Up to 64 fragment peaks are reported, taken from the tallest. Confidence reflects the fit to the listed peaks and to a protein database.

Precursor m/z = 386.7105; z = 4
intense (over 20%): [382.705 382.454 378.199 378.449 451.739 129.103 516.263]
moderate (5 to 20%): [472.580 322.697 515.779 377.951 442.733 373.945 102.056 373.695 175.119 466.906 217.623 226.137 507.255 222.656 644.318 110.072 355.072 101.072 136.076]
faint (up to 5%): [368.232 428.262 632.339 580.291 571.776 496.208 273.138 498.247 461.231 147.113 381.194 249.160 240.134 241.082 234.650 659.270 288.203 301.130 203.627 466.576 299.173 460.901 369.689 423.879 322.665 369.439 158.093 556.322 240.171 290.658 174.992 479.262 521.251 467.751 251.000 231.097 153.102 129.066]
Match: KKQQEEEAERLR (confidence 99%)
Modifications: none
Error: +1.0 ppm
Backbone bonds with an ion: 9 of 11
Species: Homo sapiens
Matched peaks:
ion	m/z
imm(Q)	101.07
imm(E)	102.06
b2^2	129.10
y1-NH3	158.09
y1	175.12
y3^2	222.66
b2-NH3	240.17
y2	288.20
y10^4	322.67
y5^2	322.70
b3-NH3	368.23
precursor-NH3^4	382.45
precursor-NH3^4 M+1	382.71
y7-H2O^2	442.73
y7^2	451.74
y11^3	472.58
y8-H2O^2	507.26
y8^2	516.26
y4-NH3	556.32
y9-NH3^2	571.78
y9^2	580.29
y10^2	644.32

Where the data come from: Biological source: Homo sapiens. Sample conditions: strain: HUVEC; material: endothelial cell lysate immunoprecipitate; treatment: untreated; time: 0 min; method: nanoLC-MS/MS Q Exactive, label-free DDA. The proteins were cleaved with trypsin. Frag. method: HCD.